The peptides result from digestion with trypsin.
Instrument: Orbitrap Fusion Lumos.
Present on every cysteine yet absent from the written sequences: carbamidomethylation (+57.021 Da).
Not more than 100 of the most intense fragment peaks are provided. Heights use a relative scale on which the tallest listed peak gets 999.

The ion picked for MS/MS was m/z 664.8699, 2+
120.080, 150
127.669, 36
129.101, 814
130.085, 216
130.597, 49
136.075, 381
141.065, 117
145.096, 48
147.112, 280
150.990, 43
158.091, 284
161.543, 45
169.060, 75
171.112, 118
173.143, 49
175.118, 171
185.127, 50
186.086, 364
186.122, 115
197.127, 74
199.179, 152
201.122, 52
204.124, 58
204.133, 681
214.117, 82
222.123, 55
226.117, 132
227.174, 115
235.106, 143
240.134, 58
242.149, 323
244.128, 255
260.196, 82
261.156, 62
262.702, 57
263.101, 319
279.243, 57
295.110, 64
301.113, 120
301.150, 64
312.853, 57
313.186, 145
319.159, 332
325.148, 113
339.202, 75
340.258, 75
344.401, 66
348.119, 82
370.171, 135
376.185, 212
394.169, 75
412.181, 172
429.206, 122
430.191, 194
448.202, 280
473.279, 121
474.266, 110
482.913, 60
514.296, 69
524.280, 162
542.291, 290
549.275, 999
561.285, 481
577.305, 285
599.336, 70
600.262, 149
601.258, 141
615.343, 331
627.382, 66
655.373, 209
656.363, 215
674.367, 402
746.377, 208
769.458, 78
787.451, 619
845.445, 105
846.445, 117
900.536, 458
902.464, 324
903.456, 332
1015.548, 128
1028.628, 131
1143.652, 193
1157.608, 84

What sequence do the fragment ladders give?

At charge 2+, a precursor m/z of 664.8699 gives a neutral mass of 1327.725 Da.

Here is the y series, read from the C-terminus and starting from water plus a proton (19.018):
y1 147.112: +128.094 = K
y2 204.133: +57.021 = G
y3 319.159: +115.026 = D
y4 448.202: +129.043 = E
y5 561.285: +113.083 = L/I
y6 674.367: +113.082 = L/I
y7 787.451: +113.084 = L/I
y8 900.536: +113.085 = L/I
y9 1028.628: +128.092 = K
y10 1143.652: +115.024 = D
From: last y ion; to: whole peptide (MH+); difference: 185.08 = tentatively A + N, or G + Q, order unknown

Start at 1.007 (a proton) and follow the b series from the N-terminus:
b2 186.086: +185.079 = tentatively A + N, or G + Q, order unknown
b3 301.113: +115.027 = D
b4 429.206: +128.093 = K
b5 542.291: +113.085 = L/I
b6 655.373: +113.082 = L/I

Putting the steps together: <185.079>DKLLLLEDGK. This is not a full sequence. I and L are not distinguished.

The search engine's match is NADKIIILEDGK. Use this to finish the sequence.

185.079 Da is NA, whose residues add up to 185.080.
The whole peptide comes to 1327.735 Da, against 1327.725 measured.

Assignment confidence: high, 99%
Fragment matches: 129.101 y1-H2O | 130.085 y1-NH3 | 147.112 y1 | 158.091 a2 | 169.060 b2-NH3 | 186.086 b2 | 186.122 y2-H2O | 199.179 int. II-CO | 204.133 y2 | 227.174 int. II | 244.128 int. DK | 301.113 b3 | 301.150 y3-H2O | 319.159 y3 | 340.258 int. III | 412.181 b4-NH3 | 429.206 b4 | 430.191 y4-H2O | 448.202 y4 | 514.296 a5 | 524.280 b5-H2O | 542.291 b5 | 561.285 y5 | 599.336 y11-NH3²⁺ | 627.382 a6 | 655.373 b6 | 656.363 precursor-NH3²⁺ | 674.367 y6 | 787.451 y7 | 900.536 y8 | 1028.628 y9 | 1143.652 y10